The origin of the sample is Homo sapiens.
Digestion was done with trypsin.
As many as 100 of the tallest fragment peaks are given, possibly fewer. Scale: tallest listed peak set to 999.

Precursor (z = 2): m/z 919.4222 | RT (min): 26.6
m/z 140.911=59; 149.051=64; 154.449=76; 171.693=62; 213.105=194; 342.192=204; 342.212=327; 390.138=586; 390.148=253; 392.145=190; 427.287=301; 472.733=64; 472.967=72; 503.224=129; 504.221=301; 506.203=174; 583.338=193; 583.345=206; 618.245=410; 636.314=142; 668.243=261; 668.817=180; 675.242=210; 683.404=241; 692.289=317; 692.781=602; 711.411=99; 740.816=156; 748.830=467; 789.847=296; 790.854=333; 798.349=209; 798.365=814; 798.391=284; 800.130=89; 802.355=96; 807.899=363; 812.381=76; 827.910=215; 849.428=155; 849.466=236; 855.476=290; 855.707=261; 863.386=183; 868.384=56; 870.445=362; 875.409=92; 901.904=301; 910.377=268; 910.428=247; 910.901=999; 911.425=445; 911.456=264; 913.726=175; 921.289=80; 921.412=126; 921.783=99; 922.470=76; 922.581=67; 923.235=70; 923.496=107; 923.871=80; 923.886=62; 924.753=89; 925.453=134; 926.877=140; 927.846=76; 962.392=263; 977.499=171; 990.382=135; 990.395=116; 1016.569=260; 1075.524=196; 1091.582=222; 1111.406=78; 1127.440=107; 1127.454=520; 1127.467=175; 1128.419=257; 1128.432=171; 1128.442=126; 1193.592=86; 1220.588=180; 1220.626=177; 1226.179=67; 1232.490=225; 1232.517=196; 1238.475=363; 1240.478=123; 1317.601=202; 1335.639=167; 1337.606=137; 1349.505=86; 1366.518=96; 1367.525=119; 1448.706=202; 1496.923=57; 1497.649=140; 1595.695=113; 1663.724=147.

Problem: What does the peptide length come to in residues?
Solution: Residue count: 14.

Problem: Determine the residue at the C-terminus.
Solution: Lysine, K.

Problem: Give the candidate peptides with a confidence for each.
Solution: IEVLQQHENEDIY(ph)K
P(correct): 99%

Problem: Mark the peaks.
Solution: 390.138 -> y2; 503.224 -> y3; 618.245 -> y4; 990.382 -> y7; 1127.440 -> y8; 692.289 -> y10²⁺; 748.830 -> y11²⁺; 1595.695 -> y12; 798.365 -> y12²⁺; 583.345 -> b5; 711.411 -> b6; 977.499 -> b8; 1220.588 -> b10; 1335.639 -> b11; 1448.706 -> b12; 1238.475 -> y9-NH3; 1366.518 -> y10-NH3; 789.847 -> y12-NH3²⁺; 1317.601 -> b11-H2O; 683.404 -> a6; 870.445 -> precursor-H3PO4²⁺; 910.428 -> precursor-H2O²⁺; 910.901 -> precursor-NH3²⁺; 1367.525 -> y10-NH3 M+1

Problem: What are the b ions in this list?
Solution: b5, b6, b8, b10, b11 and b12.

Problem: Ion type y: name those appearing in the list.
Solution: y2, y3, y4, y7, y8, y10, y11 and y12.

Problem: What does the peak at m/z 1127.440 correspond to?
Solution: That peak, m/z 1127.440, is y8: the last 8 residues (HENEDIYK), charge 1+.